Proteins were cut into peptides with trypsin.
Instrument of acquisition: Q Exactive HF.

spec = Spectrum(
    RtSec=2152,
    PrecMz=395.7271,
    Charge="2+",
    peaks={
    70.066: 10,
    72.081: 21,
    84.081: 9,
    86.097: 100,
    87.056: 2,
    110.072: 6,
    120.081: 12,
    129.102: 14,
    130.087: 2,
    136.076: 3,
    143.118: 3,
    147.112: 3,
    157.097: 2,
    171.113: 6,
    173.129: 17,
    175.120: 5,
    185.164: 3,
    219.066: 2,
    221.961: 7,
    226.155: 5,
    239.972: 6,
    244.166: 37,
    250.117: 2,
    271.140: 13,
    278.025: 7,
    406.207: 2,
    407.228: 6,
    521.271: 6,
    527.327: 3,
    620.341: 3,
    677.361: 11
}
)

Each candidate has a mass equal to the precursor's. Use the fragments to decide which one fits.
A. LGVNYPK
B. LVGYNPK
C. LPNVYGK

Option A: LGVNYPK.

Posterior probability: 99%
Matched peaks:
imm(L/I) 86.10
y2 244.17
imm(V) 72.08
y1-H2O 129.10
internal GVN 271.14
y6 677.36
imm(P) 70.07
imm(K-NH3) 84.08
y3 407.23
y4 521.27
b2 171.11
y2-H2O 226.16
imm(Y) 136.08
y1 147.11
a2 143.12
y5 620.34
y1-NH3 130.09
imm(N) 87.06
internal GV 157.10